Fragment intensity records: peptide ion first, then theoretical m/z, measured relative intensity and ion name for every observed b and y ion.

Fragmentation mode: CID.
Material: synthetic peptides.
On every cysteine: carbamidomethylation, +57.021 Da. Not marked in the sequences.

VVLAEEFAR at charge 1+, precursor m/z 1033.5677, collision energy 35
mz:312.228 int:0.010 b(3)
mz:383.265 int:0.040 b(4)
mz:393.224 int:0.490 y(3)
mz:512.308 int:0.070 b(5)
mz:522.267 int:1.000 y(4)
mz:641.350 int:0.320 b(6)
mz:651.310 int:0.050 y(5)
mz:722.347 int:0.230 y(6)
mz:788.419 int:0.190 b(7)
mz:835.431 int:0.260 y(7)
mz:859.456 int:0.140 b(8)
mz:934.499 int:0.100 y(8)

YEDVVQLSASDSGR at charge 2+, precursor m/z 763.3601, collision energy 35
mz:293.113 int:0.100 b(2)
mz:319.172 int:0.120 y(3)
mz:408.140 int:0.210 b(3)
mz:434.199 int:0.120 y(4)
mz:460.725 int:0.020 y(9)++
mz:507.209 int:0.190 b(4)
mz:510.259 int:0.020 y(10)++
mz:521.231 int:0.370 y(5)
mz:592.269 int:0.540 y(6)
mz:606.277 int:0.300 b(5)
mz:617.307 int:0.040 y(12)++
mz:679.301 int:1.000 y(7)
mz:681.828 int:0.020 y(13)++
mz:734.336 int:0.190 b(6)
mz:792.385 int:0.510 y(8)
mz:847.420 int:0.400 b(7)
mz:920.443 int:0.640 y(9)
mz:934.452 int:0.160 b(8)
mz:1005.489 int:0.120 b(9)
mz:1019.512 int:0.440 y(10)
mz:1092.521 int:0.040 b(10)
mz:1118.580 int:0.060 y(11)
mz:1207.548 int:0.050 b(11)
mz:1233.607 int:0.160 y(12)
mz:1294.580 int:0.020 b(12)

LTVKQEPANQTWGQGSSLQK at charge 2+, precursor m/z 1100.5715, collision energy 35
mz:388.255 int:0.010 y(3)
mz:442.302 int:0.020 b(4)
mz:475.287 int:0.030 y(4)
mz:562.320 int:0.030 y(5)
mz:570.361 int:0.090 b(5)
mz:619.341 int:0.110 y(6)
mz:698.865 int:0.010 b(12)++
mz:699.404 int:0.230 b(6)
mz:747.400 int:0.020 y(7)
mz:751.373 int:0.020 y(14)++
mz:796.456 int:0.030 b(7)
mz:804.421 int:0.300 y(8)
mz:867.493 int:0.050 b(8)
mz:879.924 int:0.030 y(16)++
mz:943.971 int:0.230 y(17)++
mz:963.489 int:0.030 b(18)++
mz:981.536 int:0.060 b(9)
mz:990.500 int:0.190 y(9)
mz:993.506 int:0.150 y(18)++
mz:1027.519 int:0.060 b(19)++
mz:1044.029 int:0.040 y(19)++
mz:1091.548 int:0.310 y(10)
mz:1109.595 int:0.020 b(10)
mz:1210.643 int:0.070 b(11)
mz:1219.607 int:0.080 y(11)
mz:1333.650 int:0.110 y(12)
mz:1396.722 int:0.140 b(12)
mz:1404.687 int:0.030 y(13)
mz:1453.743 int:0.030 b(13)
mz:1501.739 int:1.000 y(14)
mz:1581.802 int:0.080 b(14)
mz:1630.782 int:0.220 y(15)
mz:1638.823 int:0.020 b(15)
mz:1725.855 int:0.020 b(16)
mz:1758.841 int:0.110 y(16)
mz:1812.887 int:0.020 b(17)
mz:1925.972 int:0.040 b(18)

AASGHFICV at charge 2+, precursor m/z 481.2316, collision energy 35
mz:143.081 int:0.010 b(2)
mz:278.117 int:0.400 y(2)
mz:342.677 int:0.020 b(7)++
mz:366.679 int:0.060 y(6)++
mz:391.201 int:0.020 y(3)
mz:410.195 int:0.110 y(7)++
mz:422.692 int:1.000 b(8)++
mz:424.194 int:0.030 b(5)
mz:445.713 int:0.020 y(8)++
mz:571.262 int:0.030 b(6)
mz:684.346 int:0.600 b(7)
mz:732.350 int:0.020 y(6)
mz:819.382 int:0.130 y(7)
mz:844.377 int:0.260 b(8)

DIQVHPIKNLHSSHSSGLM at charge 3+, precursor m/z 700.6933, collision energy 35
mz:229.118 int:0.048 b(2)
mz:263.142 int:0.036 y(2)
mz:297.156 int:0.012 b(5)++
mz:320.164 int:0.024 y(3)
mz:345.682 int:0.024 b(6)++
mz:357.177 int:0.181 b(3)
mz:407.196 int:0.012 y(4)
mz:456.245 int:0.120 b(4)
mz:466.272 int:0.012 b(8)++
mz:471.709 int:0.048 y(9)++
mz:494.228 int:0.048 y(5)
mz:523.293 int:0.024 b(9)++
mz:528.251 int:0.024 y(10)++
mz:579.835 int:0.072 b(10)++
mz:585.272 int:0.072 y(11)++
mz:593.304 int:0.265 b(5)
mz:631.287 int:0.060 y(6)
mz:648.365 int:0.265 b(11)++
mz:649.320 int:0.096 y(12)++
mz:690.357 int:0.060 b(6)
mz:691.881 int:0.361 b(12)++
mz:705.862 int:0.012 y(13)++
mz:718.319 int:0.048 y(7)
mz:735.397 int:0.036 b(13)++
mz:754.388 int:0.578 y(14)++
mz:803.441 int:0.181 b(7)
mz:805.351 int:0.301 y(8)
mz:822.917 int:0.578 y(15)++
mz:847.442 int:0.157 b(15)++
mz:872.452 int:0.337 y(16)++
mz:890.958 int:0.084 b(16)++
mz:919.469 int:0.687 b(17)++
mz:931.536 int:0.060 b(8)
mz:936.481 int:0.205 y(17)++
mz:942.410 int:0.132 y(9)
mz:976.011 int:1.000 b(18)++
mz:1055.494 int:0.036 y(10)
mz:1158.663 int:0.036 b(10)
mz:1169.537 int:0.012 y(11)
mz:1410.716 int:0.012 y(13)

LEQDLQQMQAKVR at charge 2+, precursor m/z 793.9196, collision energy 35
mz:243.134 int:0.050 b(2)
mz:274.187 int:0.110 y(2)
mz:371.193 int:0.080 b(3)
mz:402.282 int:0.220 y(3)
mz:473.319 int:0.340 y(4)
mz:486.219 int:0.240 b(4)
mz:494.771 int:0.030 y(8)++
mz:551.313 int:0.300 y(9)++
mz:599.304 int:0.170 b(5)
mz:601.378 int:0.420 y(5)
mz:608.827 int:0.200 y(10)++
mz:672.856 int:1.000 y(11)++
mz:706.864 int:0.030 b(12)++
mz:727.362 int:0.140 b(6)
mz:732.419 int:0.590 y(6)
mz:737.378 int:0.300 y(12)++
mz:855.421 int:0.130 b(7)
mz:860.477 int:0.790 y(7)
mz:986.461 int:0.090 b(8)
mz:988.536 int:0.730 y(8)
mz:1101.620 int:0.510 y(9)
mz:1114.520 int:0.080 b(9)
mz:1185.557 int:0.120 b(10)
mz:1216.647 int:0.220 y(10)
mz:1313.652 int:0.040 b(11)
mz:1344.705 int:0.080 y(11)
mz:1412.720 int:0.220 b(12)

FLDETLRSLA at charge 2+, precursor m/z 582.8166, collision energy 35
mz:203.139 int:0.015 y(2)
mz:261.160 int:0.154 b(2)
mz:290.171 int:0.031 y(3)
mz:376.187 int:0.077 b(3)
mz:438.235 int:0.046 b(7)++
mz:446.272 int:0.185 y(4)
mz:481.751 int:0.185 b(8)++
mz:505.229 int:0.092 b(4)
mz:509.282 int:0.031 y(9)++
mz:538.293 int:1.000 b(9)++
mz:559.356 int:0.169 y(5)
mz:606.277 int:0.046 b(5)
mz:660.404 int:0.154 y(6)
mz:719.361 int:0.077 b(6)
mz:789.446 int:0.077 y(7)
mz:875.462 int:0.215 b(7)
mz:904.473 int:0.523 y(8)
mz:962.494 int:0.215 b(8)

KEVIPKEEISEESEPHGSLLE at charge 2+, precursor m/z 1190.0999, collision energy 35
mz:357.213 int:0.010 b(3)
mz:470.297 int:0.240 b(4)
mz:518.282 int:0.020 y(5)
mz:567.350 int:0.010 b(5)
mz:577.327 int:0.010 b(10)++
mz:655.341 int:0.050 y(6)
mz:695.445 int:0.020 b(6)
mz:752.394 int:0.540 y(7)
mz:814.407 int:0.020 b(14)++
mz:824.488 int:0.050 b(7)
mz:862.933 int:0.040 b(15)++
mz:881.436 int:0.070 y(8)
mz:931.463 int:0.170 b(16)++
mz:953.530 int:0.090 b(8)
mz:955.455 int:0.250 y(17)++
mz:959.973 int:0.110 b(17)++
mz:968.468 int:0.170 y(9)
mz:1003.489 int:0.170 b(18)++
mz:1011.997 int:0.090 y(18)++
mz:1060.031 int:0.370 b(19)++
mz:1061.531 int:0.150 y(19)++
mz:1066.614 int:0.250 b(9)
mz:1097.511 int:0.150 y(10)
mz:1116.573 int:1.000 b(20)++
mz:1126.052 int:0.140 y(20)++
mz:1153.646 int:0.050 b(10)
mz:1226.554 int:0.060 y(11)
mz:1282.689 int:0.130 b(11)
mz:1313.586 int:0.250 y(12)
mz:1411.731 int:0.160 b(12)
mz:1426.670 int:0.110 y(13)
mz:1498.764 int:0.070 b(13)
mz:1555.712 int:0.100 y(14)
mz:1627.806 int:0.550 b(14)
mz:1684.755 int:0.060 y(15)
mz:1724.859 int:0.010 b(15)
mz:1812.850 int:0.020 y(16)
mz:1861.918 int:0.030 b(16)
mz:1909.903 int:0.600 y(17)

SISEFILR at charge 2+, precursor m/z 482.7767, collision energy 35
mz:175.119 int:0.040 y(1)
mz:201.123 int:0.280 b(2)
mz:288.203 int:0.110 y(2)
mz:382.719 int:0.070 y(6)++
mz:401.287 int:0.070 y(3)
mz:417.198 int:0.030 b(4)
mz:548.355 int:0.100 y(4)
mz:564.266 int:0.020 b(5)
mz:677.398 int:0.080 y(5)
mz:764.430 int:1.000 y(6)
mz:790.435 int:0.020 b(7)

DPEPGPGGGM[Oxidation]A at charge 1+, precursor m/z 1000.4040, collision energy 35
mz:505.208 int:0.110 y(6)
mz:562.229 int:0.060 y(7)
mz:650.278 int:0.020 b(7)
mz:659.282 int:1.000 y(8)
mz:707.299 int:0.040 b(8)
mz:764.321 int:0.050 b(9)
mz:788.324 int:0.090 y(9)
mz:885.377 int:0.050 y(10)
mz:911.356 int:0.120 b(10)

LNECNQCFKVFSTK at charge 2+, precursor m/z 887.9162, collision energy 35
mz:335.193 int:0.529 y(3)
mz:357.177 int:0.147 b(3)
mz:482.261 int:1.000 y(4)
mz:517.208 int:0.088 b(4)
mz:572.795 int:0.059 y(9)++
mz:581.329 int:0.765 y(5)
mz:629.816 int:0.118 y(10)++
mz:631.250 int:0.235 b(5)
mz:647.289 int:0.088 b(10)++
mz:709.424 int:0.971 y(6)
mz:759.309 int:0.206 b(6)
mz:764.340 int:0.059 b(12)++
mz:774.353 int:0.941 y(12)++
mz:814.863 int:0.265 b(13)++
mz:831.374 int:0.735 y(13)++
mz:856.493 int:0.853 y(7)
mz:919.340 int:0.147 b(7)
mz:1016.523 int:0.647 y(8)
mz:1066.408 int:0.147 b(8)
mz:1144.582 int:0.235 y(9)
mz:1194.503 int:0.235 b(9)
mz:1258.625 int:0.412 y(10)
mz:1293.571 int:0.765 b(10)
mz:1418.656 int:0.147 y(11)
mz:1440.640 int:0.471 b(11)
mz:1527.672 int:0.147 b(12)
mz:1547.698 int:0.088 y(12)
mz:1628.720 int:0.029 b(13)